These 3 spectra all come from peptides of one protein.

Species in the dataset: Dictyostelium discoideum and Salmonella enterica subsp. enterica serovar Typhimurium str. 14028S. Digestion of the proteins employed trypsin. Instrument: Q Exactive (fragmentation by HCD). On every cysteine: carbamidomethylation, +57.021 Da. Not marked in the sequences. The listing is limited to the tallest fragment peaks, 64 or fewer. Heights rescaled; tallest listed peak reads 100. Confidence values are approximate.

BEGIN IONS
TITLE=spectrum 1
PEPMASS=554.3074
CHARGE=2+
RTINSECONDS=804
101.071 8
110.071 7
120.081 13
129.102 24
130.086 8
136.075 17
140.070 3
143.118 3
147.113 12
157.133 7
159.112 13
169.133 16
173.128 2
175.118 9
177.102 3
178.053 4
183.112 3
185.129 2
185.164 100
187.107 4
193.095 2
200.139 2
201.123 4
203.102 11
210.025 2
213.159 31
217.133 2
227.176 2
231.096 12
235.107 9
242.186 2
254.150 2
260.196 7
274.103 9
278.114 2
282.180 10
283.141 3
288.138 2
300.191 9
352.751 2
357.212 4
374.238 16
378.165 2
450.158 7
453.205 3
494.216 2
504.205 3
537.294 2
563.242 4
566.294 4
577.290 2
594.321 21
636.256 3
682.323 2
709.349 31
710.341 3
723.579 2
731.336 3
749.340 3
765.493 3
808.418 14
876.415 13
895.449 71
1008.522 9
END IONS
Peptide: VLSVDGYNIK (confident)
Peak assignments:
y1-18 129.102
y1-17 130.086
imm Y 136.075
y1 147.113
SV-28 internal 159.112
LS-28 internal 173.128
LS-18 internal 183.112
a2 185.164
SV internal 187.107
LS internal 201.123
b2 213.159
y2-18 242.186
y2 260.196
YN internal 278.114
b3-18 282.180
b3 300.191
y3-17 357.212
y3 374.238
DGYN internal 450.158
y5-17 577.290
y5 594.321
y6 709.349
y7 808.418
y8 895.449

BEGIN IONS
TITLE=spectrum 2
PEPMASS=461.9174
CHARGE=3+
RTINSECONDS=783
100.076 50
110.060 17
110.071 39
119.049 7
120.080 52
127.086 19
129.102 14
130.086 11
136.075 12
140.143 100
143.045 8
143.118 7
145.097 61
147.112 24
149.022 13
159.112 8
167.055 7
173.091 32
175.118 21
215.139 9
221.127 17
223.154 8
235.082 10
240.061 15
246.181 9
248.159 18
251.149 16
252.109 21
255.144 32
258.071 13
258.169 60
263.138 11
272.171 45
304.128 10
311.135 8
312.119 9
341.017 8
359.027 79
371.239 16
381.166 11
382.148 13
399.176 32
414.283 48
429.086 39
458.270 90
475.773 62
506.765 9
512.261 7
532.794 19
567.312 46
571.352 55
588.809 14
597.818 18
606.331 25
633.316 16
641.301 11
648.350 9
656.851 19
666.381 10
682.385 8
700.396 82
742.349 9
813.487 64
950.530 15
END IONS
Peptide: ATFNHLEISVPR (confident)
Peak assignments:
imm H 110.071
imm F 120.080
a2 145.097
b2 173.091
y1 175.118
y4-17^2 221.127
HL-28 internal 223.154
HL internal 251.149
NH internal 252.109
y2-17 255.144
y2 272.171
y3 371.239
FNH internal 399.176
y4 458.270
y8^2 475.773
FNHL internal 512.261
y9^2 532.794
y5 571.352
y10-17^2 597.818
y10^2 606.331
y11^2 656.851
y6-18 682.385
y6 700.396
y7 813.487
y8 950.530

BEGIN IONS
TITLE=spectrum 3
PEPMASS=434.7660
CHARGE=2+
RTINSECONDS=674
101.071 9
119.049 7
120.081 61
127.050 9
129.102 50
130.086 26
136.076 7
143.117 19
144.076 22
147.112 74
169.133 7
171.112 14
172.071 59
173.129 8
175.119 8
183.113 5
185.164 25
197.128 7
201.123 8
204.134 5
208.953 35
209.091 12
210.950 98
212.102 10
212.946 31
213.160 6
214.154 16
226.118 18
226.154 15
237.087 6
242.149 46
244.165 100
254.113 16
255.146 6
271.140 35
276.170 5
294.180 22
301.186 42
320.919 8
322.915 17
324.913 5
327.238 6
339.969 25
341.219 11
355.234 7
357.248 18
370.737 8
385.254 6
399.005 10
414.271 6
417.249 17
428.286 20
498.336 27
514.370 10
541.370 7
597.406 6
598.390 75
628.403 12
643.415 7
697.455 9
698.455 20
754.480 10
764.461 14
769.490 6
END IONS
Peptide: NGVGIALPK (confident)
Peak assignments:
y1-18 129.102
y1-17 130.086
a2 144.076
y1 147.112
b2 172.071
y2-18 226.154
GIA internal 242.149
y2 244.165
b3-17 254.113
b3 271.140
VGIA internal 341.219
GIAL internal 355.234
y3 357.248
y4 428.286
y5 541.370
y6 598.390
y7 697.455
y8 754.480

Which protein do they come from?
Uncharacterized protein (DDB_G0268140, Q55FF2, Dictyostelium discoideum).

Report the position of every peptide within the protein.
NGVGIALPK (221-229), ATFNHLEISVPR (230-241), VLSVDGYNIK (384-393).

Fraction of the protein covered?
4% coverage, from 31 of 775 residues.